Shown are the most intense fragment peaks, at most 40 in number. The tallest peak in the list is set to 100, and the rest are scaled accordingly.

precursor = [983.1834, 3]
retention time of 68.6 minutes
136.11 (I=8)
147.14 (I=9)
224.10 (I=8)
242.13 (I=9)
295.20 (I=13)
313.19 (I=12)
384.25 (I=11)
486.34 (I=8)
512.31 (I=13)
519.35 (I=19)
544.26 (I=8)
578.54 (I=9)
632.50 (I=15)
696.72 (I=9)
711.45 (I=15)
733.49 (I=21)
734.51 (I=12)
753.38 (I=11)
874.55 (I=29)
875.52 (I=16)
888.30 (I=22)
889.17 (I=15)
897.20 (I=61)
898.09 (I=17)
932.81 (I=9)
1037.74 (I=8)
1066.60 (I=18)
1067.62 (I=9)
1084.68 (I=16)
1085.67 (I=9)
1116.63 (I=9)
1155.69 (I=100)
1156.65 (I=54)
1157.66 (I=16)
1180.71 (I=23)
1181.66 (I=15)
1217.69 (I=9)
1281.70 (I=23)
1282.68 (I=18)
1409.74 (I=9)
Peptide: KTTPPSVYPLAPGSAAQTNSM[+15.9949]VTLGCLVK, 99%
Formula: C129H215N33O41S2; Backbone bonds with an ion: 13 of 28; Precursor neutral mass: 2946.528 Da; Specificity: one end was not made by the enzyme
What each peak is:
136.11 (I=8) imm(Y)
147.14 (I=9) y1
224.10 (I=8) n/a
242.13 (I=9) n/a
295.20 (I=13) n/a
313.19 (I=12) b3-H2O
384.25 (I=11) n/a
486.34 (I=8) b9²⁺
512.31 (I=13) n/a
519.35 (I=19) y5
544.26 (I=8) n/a
578.54 (I=9) b11²⁺
632.50 (I=15) y6
696.72 (I=9) n/a
711.45 (I=15) b7
733.49 (I=21) y7
734.51 (I=12) n/a
753.38 (I=11) n/a
874.55 (I=29) b8
875.52 (I=16) b8+i
888.30 (I=22) n/a
889.17 (I=15) n/a
897.20 (I=61) y18²⁺
898.09 (I=17) n/a
932.81 (I=9) y19²⁺ or b19-H2O²⁺
1037.74 (I=8) y21²⁺
1066.60 (I=18) y10
1067.62 (I=9) n/a
1084.68 (I=16) b10
1085.67 (I=9) b10+i
1116.63 (I=9) n/a
1155.69 (I=100) b11
1156.65 (I=54) b11+i
1157.66 (I=16) n/a
1180.71 (I=23) y11
1181.66 (I=15) y11+i
1217.69 (I=9) n/a
1281.70 (I=23) y12
1282.68 (I=18) y12+i
1409.74 (I=9) y13

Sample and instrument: This one is from Mus musculus. Recorded for this sample: strain: TX1072 female embryonic stem cell line or derived clone; material: embryonic stem cell nuclear extract; extract: anti-FLAG immunoprecipitation, on-bead digest. Protease used: trypsin. Data were collected with HCD fragmentation on Orbitrap Fusion. Expect fragment mass errors of up to 0.5 m/z.